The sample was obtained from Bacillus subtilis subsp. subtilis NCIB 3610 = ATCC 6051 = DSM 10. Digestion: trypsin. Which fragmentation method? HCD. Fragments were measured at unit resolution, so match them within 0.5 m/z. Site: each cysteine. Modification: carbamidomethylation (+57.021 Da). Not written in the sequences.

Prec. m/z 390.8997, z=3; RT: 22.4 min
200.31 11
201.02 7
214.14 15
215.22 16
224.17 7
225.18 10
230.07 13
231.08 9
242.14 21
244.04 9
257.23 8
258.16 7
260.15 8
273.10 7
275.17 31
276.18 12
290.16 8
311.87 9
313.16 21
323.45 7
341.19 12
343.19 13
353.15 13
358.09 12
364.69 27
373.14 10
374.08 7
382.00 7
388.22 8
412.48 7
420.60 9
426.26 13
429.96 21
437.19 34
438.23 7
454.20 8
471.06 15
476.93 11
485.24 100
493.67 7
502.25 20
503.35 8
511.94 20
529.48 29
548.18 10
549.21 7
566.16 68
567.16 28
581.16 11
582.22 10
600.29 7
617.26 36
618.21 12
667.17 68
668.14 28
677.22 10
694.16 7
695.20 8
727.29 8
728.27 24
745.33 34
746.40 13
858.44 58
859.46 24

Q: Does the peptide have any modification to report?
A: Nope.

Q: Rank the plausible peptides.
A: IAQLQDNIKK - 0.99

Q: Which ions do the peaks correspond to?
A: 858.44 y7, 617.26 y5, 745.33 y6, 275.17 y2, 529.48 y9 2+, 859.46 y7 13C, 313.16 b3, 429.96 y7 2+, 502.25 y4, 426.26 b4, 746.40 y6 13C, 618.21 y5 13C, 373.14 y6 2+, 388.22 y3, 503.35 y4 13C, 493.67 y8 2+, 600.29 y5-NH3